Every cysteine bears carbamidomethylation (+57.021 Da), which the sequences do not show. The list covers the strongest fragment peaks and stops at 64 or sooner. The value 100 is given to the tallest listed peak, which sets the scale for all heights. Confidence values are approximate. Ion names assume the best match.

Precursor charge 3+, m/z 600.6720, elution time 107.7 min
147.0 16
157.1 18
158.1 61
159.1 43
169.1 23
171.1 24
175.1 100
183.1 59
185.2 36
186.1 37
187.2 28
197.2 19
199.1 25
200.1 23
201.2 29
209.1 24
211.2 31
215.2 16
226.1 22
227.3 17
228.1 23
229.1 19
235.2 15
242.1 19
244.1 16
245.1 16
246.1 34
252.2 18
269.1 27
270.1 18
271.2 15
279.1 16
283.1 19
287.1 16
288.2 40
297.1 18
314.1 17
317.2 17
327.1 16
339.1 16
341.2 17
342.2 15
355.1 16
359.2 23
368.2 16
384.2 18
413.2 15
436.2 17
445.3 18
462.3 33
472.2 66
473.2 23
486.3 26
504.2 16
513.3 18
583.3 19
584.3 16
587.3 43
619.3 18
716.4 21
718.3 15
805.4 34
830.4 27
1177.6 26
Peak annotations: 175.1 (y1+), 246.1 (y2+), 359.2 (y3+), 587.3 (y5+), 716.4 (y6+), 830.4 (y7+), 1177.6 (y10+), 186.1 (b2+), 283.1 (b3+), 486.3 (b9++), 157.1 (y1-H2O+), 228.1 (y2-H2O+), 341.2 (y3-H2O+), 158.1 (a2+), 368.2 (a4+), 472.2 (y4+ or y8++)
Proposed peptide: NAPIKVYALNEDLIAR
ID confidence: 0.99
Alternatives: -
Modifications: none; Molecular formula: C81H134N22O24; Calculated mass: 1798.9941 Da; Mass error: +0.0 ppm; Share of listed intensity explained: 35%; Bonds covered: 9 of 15; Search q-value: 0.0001; From protein: Protein TusB (tusB, Q8X885); Protein's organism: Escherichia coli; Precursor neutral mass: 1798.994 Da

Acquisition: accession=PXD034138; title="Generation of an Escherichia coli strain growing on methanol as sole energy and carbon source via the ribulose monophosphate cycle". The sample was obtained from Escherichia coli. Sample details: material: cells. The protease used was trypsin. The spectra were recorded on Orbitrap Fusion Lumos. The fragment scans are low resolution (about ±0.5 m/z).